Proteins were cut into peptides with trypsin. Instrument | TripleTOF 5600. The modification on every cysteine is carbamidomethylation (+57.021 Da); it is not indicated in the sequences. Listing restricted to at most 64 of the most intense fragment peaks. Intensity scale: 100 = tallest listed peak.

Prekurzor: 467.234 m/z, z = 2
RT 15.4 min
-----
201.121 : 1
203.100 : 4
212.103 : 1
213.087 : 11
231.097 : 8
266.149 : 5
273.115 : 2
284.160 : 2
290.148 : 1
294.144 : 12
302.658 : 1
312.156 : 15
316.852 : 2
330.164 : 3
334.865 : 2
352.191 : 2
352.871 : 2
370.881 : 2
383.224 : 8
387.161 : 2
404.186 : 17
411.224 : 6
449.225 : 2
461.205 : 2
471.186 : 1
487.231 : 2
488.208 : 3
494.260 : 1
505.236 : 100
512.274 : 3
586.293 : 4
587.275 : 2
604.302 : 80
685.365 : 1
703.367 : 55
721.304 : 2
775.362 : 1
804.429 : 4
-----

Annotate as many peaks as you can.
203.100 a(2), 213.087 b(2)-H2O, 231.097 b(2), 273.115 y(2)-NH3, 290.148 y(2), 294.144 y(5)-NH3++, 302.658 y(5)++, 312.156 b(3)-H2O, 330.164 b(3), 352.191 y(6)++, 387.161 y(3)-NH3, 404.186 y(3), 411.224 b(4)-H2O, 487.231 y(4)-H2O, 488.208 y(4)-NH3, 505.236 y(4), 512.274 b(5)-H2O, 586.293 y(5)-H2O, 587.275 y(5)-NH3, 604.302 y(5), 685.365 y(6)-H2O, 703.367 y(6), 804.429 y(7)

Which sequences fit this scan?
ETVVTNDR (almost certain)

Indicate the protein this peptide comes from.
Alpha-L-fucosidase (fuca2, A0A8C7RUE2), residues 262 to 269; number of other genes with the same peptide: 1.

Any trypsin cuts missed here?
No missed sites.

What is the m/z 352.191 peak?
mz=352.191; ion=y(6)++; description=the last 6 residues (VVTNDR), charge 2+

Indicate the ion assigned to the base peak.
The signal at m/z 505.236 corresponds to y(4), namely the last 4 residues (TNDR), charge 1+.